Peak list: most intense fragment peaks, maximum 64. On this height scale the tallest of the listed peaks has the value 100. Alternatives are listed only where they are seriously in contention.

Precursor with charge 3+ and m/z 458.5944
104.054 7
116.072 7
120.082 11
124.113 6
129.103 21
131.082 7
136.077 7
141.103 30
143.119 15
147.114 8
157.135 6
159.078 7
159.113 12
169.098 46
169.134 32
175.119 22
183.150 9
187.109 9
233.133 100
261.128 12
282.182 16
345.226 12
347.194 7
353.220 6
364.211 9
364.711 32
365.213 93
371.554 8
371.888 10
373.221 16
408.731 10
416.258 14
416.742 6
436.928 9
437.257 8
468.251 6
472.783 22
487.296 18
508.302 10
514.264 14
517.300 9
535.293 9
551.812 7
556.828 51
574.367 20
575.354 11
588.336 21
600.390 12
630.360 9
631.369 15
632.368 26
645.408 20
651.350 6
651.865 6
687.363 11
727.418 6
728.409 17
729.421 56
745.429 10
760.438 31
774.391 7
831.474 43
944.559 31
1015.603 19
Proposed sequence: ASLMNKELAAVAR
Reliability: 0.99
Not ruled out: none in contention
Mods: none
Elemental formula: C58H104N18O18S
Explained intensity: 23%
Cleavages seen: 9 of 12
Protein match: Exonuclease SbcCD, C subunit (DEACI_0471, A0A8S0X548)
Residues: 919-931
Stretches of unproven order: M4-K6, V11-A12
Annotation: 175.119 = y1, 345.226 = y3, 416.258 = y4, 487.296 = y5, 600.390 = y6, 729.421 = y7, 365.213 = y7^2+, 551.812 = y10^2+, 651.865 = y12^2+, 159.078 = b2, 774.391 = b7, 131.082 = a2, 104.054 = immonium M
Further peaks fit a co-eluting peptide: M(ox)LPALADASALKR (3+, m/z 458.26): 261.128 = b2, 574.367 = y5, 645.408 = y6, 760.438 = y7, 831.474 = y8, 944.559 = y9

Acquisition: The sample comes from Acididesulfobacillus acetoxydans. Recorded for this sample: strain: DSM 29876; material: cells; medium: anoxic basal medium with glycerol and yeast extract; time: mid-exponential phase; treatment: nitrate as electron acceptor (20 mM nitrate). Enzyme: trypsin. The instrument in this experiment was Orbitrap Exploris 480; ions were fragmented by HCD.